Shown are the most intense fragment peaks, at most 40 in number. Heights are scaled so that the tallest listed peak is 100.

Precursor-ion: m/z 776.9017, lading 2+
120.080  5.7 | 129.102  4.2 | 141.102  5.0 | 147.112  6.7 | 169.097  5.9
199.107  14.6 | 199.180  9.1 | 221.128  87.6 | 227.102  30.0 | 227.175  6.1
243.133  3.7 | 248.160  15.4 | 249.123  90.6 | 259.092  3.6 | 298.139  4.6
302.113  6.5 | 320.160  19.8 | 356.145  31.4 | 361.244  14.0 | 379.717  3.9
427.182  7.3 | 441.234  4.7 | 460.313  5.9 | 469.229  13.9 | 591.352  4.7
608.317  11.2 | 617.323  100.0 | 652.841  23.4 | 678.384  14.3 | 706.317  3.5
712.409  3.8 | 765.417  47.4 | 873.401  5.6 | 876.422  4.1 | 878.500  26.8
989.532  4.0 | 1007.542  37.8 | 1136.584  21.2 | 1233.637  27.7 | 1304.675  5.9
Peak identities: 617.323 is y11++, 249.123 is b2, 221.128 is a2, 765.417 is y7, 1007.542 is y9, 356.145 is internal PEE, 227.102 is internal PE, 1233.637 is y11, 878.500 is y8, 652.841 is y12++, 1136.584 is y10, 320.160 is b3, 248.160 is y2, 199.107 is internal PE-CO, 678.384 is y6, 361.244 is y3, 469.229 is internal PEEI, 608.317 is y11-H2O++, 427.182 is internal APEE, 147.112 is y1, 1304.675 is y12, 169.097 is internal AP, 460.313 is y4, 120.080 is immonium F, 141.102 is internal AP-CO, 591.352 is y5, 298.139 is internal APE, 129.102 is y1-H2O, 989.532 is y9-H2O, 243.133 is internal EI, 259.092 is internal EE
Call: TFAPEEISSMVLTK [99%]
Chemical formula: C69H113N15O23S
Calculated monoisotopic mass: 1551.7854 Da
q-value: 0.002
Order taken from the database: T1-F2

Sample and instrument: Conditions of this sample: organism: Aurantiochytrium limacinum; strain: ATCC MYA-1381. Protease for the digest: trypsin. Note that the data were acquired on Orbitrap Fusion Lumos with HCD fragmentation.